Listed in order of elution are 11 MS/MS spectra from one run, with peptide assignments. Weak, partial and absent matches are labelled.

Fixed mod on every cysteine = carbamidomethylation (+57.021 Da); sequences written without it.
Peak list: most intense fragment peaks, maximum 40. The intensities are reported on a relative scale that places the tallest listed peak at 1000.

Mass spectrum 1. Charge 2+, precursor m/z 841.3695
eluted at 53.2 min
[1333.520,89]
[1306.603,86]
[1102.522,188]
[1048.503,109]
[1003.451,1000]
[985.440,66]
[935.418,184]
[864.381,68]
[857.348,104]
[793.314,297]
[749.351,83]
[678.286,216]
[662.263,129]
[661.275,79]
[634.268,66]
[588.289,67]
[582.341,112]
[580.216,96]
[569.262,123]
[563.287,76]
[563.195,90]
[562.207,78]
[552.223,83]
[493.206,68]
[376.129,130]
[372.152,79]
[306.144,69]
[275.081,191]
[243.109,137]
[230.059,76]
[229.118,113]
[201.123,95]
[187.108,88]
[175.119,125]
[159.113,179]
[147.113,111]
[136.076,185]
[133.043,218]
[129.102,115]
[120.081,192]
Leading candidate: CNTGFVPIN(deam)GQCADK (secure)
Assignments: y9 = 1003.451, y7 = 793.314, a1 = 133.043, y6 = 678.286, imm F = 120.081, b2 = 275.081, y10 = 1102.522, b3 = 376.129, b6-NH3 = 662.263, y1-H2O = 129.102, internal IN(deam) = 229.118, y1 = 147.113, b5 = 580.216, internal IN(deam)-CO = 201.123, b5-NH3 = 563.195, y12 = 1306.603, a5 = 552.223, b6-H2O = 661.275, b5-H2O = 562.207, internal TGF = 306.144, y4 = 493.206, y9-H2O = 985.440

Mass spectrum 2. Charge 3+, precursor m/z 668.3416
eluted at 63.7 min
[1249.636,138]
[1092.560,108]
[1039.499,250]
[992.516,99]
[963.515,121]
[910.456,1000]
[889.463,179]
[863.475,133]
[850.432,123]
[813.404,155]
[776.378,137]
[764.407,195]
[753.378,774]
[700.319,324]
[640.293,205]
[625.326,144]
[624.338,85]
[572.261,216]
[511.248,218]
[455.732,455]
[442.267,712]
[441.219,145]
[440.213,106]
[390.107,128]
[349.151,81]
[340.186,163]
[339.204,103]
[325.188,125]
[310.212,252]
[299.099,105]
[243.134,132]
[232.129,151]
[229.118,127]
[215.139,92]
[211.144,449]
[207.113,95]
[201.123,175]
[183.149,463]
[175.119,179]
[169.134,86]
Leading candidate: LPVQDAEPIEPLQMHER as its M+1 isotope (probable)
Assignments: y7 = 910.456, b7 = 753.378, a2 = 183.149, y7++ = 455.732, b2 = 211.144, y5 = 700.319, b3 = 310.212, y8 = 1039.499, y8-H2O++ = 511.248, y4 = 572.261, internal PVQDAE = 640.293, y1 = 175.119, internal EPI = 340.186, y6 = 813.404, y3 = 441.219, y10++ = 625.326, y10 = 1249.636, internal IE = 243.134, internal PVQ = 325.188, b8 = 850.432, b9 = 963.515, b10 = 1092.560, internal PVQD = 440.213, internal PLQ = 339.204, internal IE-CO = 215.139, b6 = 624.338

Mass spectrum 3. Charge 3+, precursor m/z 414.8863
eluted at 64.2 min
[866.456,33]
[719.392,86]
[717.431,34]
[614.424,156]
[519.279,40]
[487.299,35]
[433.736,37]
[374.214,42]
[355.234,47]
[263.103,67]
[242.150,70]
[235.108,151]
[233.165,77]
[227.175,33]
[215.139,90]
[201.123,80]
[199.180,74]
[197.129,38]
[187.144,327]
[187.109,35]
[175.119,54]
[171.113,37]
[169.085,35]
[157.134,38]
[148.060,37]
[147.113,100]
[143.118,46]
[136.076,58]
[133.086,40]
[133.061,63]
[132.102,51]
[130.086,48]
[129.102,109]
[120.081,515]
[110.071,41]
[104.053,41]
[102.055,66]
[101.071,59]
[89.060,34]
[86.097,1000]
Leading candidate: LFDFSIDKEK as its M+1 isotope (favoured)
Assignments: imm L/I = 86.097, imm F = 120.081, internal FS = 235.108, y1-H2O = 129.102, y1 = 147.113, y6 = 719.392, internal SI = 201.123, a2 = 233.165, internal FD = 263.103, imm E = 102.055, y1-NH3 = 130.086, y4 = 519.279, y7++ = 433.736, y7 = 866.456

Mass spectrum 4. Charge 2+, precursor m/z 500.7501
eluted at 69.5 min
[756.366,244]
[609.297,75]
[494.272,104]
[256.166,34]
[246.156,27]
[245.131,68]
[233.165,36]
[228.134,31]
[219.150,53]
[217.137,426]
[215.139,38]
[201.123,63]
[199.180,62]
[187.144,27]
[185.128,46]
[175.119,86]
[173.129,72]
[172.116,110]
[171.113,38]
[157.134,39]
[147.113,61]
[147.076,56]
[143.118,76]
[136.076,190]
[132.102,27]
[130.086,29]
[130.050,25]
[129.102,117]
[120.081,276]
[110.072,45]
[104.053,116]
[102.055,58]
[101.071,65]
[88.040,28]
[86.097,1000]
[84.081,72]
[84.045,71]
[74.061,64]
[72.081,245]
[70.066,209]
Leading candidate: MIFDYVGR (probable)
Assignments: imm L/I = 86.097, a2 = 217.137, imm F = 120.081, imm V = 72.081, y6 = 756.366, imm Y = 136.076, imm M = 104.053, y4 = 494.272, y1 = 175.119, y5 = 609.297, b2 = 245.131, imm D = 88.040

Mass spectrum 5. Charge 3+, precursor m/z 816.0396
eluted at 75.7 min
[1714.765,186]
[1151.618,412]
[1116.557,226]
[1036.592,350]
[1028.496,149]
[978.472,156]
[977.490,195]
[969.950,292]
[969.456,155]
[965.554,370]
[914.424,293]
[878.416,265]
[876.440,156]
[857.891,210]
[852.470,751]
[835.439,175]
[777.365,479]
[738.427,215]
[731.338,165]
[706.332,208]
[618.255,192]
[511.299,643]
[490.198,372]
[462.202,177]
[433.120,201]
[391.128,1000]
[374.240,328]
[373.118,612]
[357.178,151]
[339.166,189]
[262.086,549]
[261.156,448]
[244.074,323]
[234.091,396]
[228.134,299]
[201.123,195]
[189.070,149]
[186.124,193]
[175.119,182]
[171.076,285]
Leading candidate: CTEVQLSDDDMDAINNIHLNK as its M+1 isotope (secure)
Assignments: b3 = 391.128, y7 = 852.470, y4 = 511.299, b3-H2O = 373.118, b2 = 262.086, y2 = 261.156, y10 = 1151.618, a2 = 234.091, b4 = 490.198, y8 = 965.554, y9 = 1036.592, y3 = 374.240, b2-H2O = 244.074, internal VQ = 228.134, y16++ = 914.424, y17-NH3++ = 969.950, y6 = 738.427, y15++ = 857.891, internal SDDD = 433.120, internal LS = 201.123, b5 = 618.255, internal EVQ-H2O = 339.166, y15 = 1714.765, a4 = 462.202, y7-NH3 = 835.439, b6 = 731.338, y17-H2O++ = 969.456, internal EVQ = 357.178

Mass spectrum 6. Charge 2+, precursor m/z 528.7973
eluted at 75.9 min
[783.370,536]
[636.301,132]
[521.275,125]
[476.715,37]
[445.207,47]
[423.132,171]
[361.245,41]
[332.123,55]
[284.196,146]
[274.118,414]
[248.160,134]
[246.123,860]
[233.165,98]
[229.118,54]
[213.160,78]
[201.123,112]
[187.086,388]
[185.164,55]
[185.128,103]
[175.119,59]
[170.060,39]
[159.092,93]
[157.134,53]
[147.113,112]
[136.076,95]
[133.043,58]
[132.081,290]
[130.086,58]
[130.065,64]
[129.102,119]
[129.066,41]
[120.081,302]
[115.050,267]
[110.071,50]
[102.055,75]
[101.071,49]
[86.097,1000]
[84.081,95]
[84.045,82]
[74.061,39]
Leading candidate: unknown

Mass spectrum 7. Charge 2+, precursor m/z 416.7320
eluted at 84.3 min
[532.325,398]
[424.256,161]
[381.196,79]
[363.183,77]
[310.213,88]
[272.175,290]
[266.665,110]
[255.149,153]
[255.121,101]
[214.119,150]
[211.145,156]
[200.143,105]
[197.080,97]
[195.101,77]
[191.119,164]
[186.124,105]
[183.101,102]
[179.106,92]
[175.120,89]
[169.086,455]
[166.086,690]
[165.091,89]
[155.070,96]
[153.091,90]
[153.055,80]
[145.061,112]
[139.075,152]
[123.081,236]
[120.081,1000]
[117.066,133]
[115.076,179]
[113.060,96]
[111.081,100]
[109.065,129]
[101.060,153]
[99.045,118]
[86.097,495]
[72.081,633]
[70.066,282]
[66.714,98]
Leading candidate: not identified

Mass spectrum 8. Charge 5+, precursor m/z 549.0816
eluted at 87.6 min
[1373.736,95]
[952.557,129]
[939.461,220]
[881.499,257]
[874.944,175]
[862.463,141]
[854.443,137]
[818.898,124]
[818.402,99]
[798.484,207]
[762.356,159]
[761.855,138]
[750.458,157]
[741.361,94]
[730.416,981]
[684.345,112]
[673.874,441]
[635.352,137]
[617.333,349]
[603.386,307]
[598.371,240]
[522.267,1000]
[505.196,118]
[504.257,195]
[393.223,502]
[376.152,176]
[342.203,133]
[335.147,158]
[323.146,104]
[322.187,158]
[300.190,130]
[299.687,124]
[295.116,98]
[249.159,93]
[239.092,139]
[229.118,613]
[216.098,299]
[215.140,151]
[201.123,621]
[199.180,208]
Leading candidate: VELIDYEHLRPHVPYDEIEAFR as its M+1 isotope (probable)
Assignments: y4 = 522.267, a2 = 201.123, b2 = 229.118, y3 = 393.223, y5-H2O = 617.333, y4-H2O = 504.257, internal PYD = 376.152, y2 = 322.187, y5 = 635.352, b3 = 342.203, internal PYDE = 505.196

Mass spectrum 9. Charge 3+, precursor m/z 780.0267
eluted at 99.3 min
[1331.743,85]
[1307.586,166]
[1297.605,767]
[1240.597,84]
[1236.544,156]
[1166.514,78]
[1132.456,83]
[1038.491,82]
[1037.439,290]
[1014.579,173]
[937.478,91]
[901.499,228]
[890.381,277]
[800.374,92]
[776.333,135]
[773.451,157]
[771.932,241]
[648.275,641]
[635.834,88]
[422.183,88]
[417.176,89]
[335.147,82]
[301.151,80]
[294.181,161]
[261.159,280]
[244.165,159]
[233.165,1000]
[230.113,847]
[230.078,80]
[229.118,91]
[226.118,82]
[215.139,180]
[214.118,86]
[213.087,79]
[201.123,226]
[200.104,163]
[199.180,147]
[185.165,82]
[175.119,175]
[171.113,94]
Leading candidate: NDDGLTALMVAAQFNQPESCR as its M+1 isotope (secure)
Assignments: y5 = 648.275, y8 = 1037.439, y7 = 890.381, y1 = 175.119, y11 = 1307.586, y10 = 1236.544, y6 = 776.333, b8 = 800.374, y3 = 422.183, y2 = 335.147, b2 = 230.078

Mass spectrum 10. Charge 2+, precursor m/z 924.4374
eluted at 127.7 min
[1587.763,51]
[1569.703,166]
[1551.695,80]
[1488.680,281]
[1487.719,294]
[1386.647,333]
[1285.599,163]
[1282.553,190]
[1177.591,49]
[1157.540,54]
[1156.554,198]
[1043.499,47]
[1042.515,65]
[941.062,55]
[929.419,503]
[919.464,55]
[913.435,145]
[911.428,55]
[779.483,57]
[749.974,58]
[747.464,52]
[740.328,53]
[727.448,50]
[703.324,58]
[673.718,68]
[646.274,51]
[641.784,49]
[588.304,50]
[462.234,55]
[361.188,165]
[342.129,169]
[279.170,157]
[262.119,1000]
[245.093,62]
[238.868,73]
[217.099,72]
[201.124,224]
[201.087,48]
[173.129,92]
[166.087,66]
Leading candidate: FNVTTENLPEDLSSLF with a sodium ion in place of a proton (+21.982 Da); the site is not settled (probable)
Assignments: b2 = 262.119, y8 = 929.419, y12 = 1386.647, internal VT = 201.124, y10 = 1156.554, b11 = 1282.553, b14 = 1569.703, b3 = 361.188, y11 = 1285.599, y2 = 279.170, internal VT-CO = 173.129, b14-H2O = 1551.695, y1 = 166.087, y9 = 1042.515, b2-NH3 = 245.093, y6 = 703.324, b4 = 462.234, b8 = 919.464, y8-H2O = 911.428

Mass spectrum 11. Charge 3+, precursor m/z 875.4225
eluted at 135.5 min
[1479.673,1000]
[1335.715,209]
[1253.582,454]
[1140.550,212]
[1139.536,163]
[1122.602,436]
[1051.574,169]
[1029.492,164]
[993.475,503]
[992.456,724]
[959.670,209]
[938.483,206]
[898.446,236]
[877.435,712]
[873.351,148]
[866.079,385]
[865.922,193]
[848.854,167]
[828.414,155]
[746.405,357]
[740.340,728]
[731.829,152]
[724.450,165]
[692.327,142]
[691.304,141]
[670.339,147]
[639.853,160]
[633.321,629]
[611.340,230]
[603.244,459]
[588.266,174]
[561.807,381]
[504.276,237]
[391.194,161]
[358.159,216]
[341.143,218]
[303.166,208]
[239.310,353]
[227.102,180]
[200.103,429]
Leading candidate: AQLEDILDMLPENFDMLEITDR as its M+3 isotope (secure)
Assignments: y12 = 1479.673, y12++ = 740.340, y8 = 992.456, y7 = 877.435, y5 = 633.321, internal PENFD = 603.244, y10 = 1253.582, b2 = 200.103, y6 = 746.405, y4 = 504.276, b8 = 898.446, internal PEN = 341.143, internal LED = 358.159, internal PE = 227.102, b9 = 1029.492, y9 = 1139.536, y3 = 391.194, y12-NH3++ = 731.829, b6 = 670.339

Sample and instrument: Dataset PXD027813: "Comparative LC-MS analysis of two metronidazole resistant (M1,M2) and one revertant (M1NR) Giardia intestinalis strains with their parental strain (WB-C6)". The sample material stems from Giardia lamblia ATCC 50803. The sample: material: trophozoite cells; medium: TYI-S-33; strain: WB-C6; genotype: parental, metronidazole sensitive. Protein digestion was performed with trypsin. The mass spectrometer used was Q Exactive Plus, with HCD as the fragmentation method.